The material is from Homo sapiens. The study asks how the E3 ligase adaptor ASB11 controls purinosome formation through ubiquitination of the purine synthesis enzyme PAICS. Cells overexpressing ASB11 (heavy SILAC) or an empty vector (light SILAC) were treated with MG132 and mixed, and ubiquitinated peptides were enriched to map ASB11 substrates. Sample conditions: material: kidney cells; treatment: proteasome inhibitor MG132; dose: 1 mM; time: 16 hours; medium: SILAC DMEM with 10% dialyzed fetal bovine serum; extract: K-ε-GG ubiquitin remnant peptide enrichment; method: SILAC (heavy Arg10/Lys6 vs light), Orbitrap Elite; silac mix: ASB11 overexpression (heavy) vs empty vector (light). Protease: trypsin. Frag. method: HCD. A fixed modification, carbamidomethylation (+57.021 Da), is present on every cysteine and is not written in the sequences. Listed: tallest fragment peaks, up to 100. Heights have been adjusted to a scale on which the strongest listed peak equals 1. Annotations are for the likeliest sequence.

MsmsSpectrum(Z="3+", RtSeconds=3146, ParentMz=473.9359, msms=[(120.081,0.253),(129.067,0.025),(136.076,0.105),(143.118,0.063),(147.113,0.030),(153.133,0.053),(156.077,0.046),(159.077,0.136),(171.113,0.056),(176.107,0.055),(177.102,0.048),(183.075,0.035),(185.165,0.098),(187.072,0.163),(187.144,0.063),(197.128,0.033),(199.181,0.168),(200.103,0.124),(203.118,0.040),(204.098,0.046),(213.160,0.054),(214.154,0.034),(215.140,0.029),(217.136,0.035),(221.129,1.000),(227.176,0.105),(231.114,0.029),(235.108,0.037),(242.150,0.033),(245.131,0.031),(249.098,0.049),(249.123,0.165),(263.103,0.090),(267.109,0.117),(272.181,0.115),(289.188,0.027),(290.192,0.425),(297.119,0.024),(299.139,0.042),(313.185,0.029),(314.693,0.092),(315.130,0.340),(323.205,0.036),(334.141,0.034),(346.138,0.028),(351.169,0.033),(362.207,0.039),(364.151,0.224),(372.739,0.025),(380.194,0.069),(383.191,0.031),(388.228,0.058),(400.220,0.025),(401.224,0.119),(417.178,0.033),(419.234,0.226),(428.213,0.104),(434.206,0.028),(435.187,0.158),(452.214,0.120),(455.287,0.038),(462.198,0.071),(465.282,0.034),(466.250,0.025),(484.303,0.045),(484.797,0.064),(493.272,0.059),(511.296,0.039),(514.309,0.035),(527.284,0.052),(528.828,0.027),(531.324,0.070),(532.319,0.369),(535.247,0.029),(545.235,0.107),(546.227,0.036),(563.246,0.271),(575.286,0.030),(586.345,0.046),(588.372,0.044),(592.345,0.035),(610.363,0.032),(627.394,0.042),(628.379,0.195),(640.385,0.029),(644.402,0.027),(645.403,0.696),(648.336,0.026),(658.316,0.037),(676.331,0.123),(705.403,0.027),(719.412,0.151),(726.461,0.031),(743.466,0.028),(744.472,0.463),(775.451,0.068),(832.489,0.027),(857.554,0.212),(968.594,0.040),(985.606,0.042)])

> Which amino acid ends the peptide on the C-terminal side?
That is lysine (K).

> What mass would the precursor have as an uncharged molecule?
The value is 1418.786 Da, the product of (m/z − 1.00728) and 3.

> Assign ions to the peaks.
153.13 y1; 290.19 y2; 419.23 y3; 532.32 y4; 645.40 y5; 323.21 y5^2+; 744.47 y6; 372.74 y6^2+; 857.55 y7; 985.61 y8; 528.83 y9^2+; 586.35 y10^2+; 249.12 b2; 364.15 b3; 435.19 b4; 563.25 b5; 676.33 b6; 272.18 y2-H2O; 401.22 y3-H2O; 514.31 y4-H2O; 627.39 y5-H2O; 628.38 y5-NH3; 314.69 y5-NH3^2+; 726.46 y6-H2O; 968.59 y8-NH3; 484.30 y8-H2O^2+; 484.80 y8-NH3^2+; 231.11 b2-H2O; 346.14 b3-H2O; 417.18 b4-H2O; 545.24 b5-H2O; 658.32 b6-H2O; 221.13 a2; 535.25 a5; 648.34 a6; 159.08 internal-DA-CO; 185.17 internal-IV-CO; 187.07 internal-DA; 199.18 internal-II-CO; 200.10 internal-AQ; 213.16 internal-IV; 214.15 internal-QI-CO; 227.18 internal-II; 235.11 internal-FD-CO; 242.15 internal-QI; 249.10 internal-EH-H2O; 263.10 internal-FD; 267.11 internal-EH; 313.19 internal-AQI; 315.13 internal-DAQ; 334.14 internal-FDA; 380.19 internal-IEH; 428.21 internal-DAQI; 455.29 internal-VIIE; 462.20 internal-FDAQ; 493.27 internal-IIEH; 120.08 immonium F

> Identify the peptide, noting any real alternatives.
TFDAQIVIIEHK[Label:13C(6)], 99%

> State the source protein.
Eukaryotic peptide chain release factor GTP-binding subunit ERF3A (GSPT1, P15170), residues 392 to 403.

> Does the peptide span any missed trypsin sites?
Missed sites: 0.

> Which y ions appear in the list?
y1, y2, y3, y4, y5, y6, y7, y8, y9 and y10.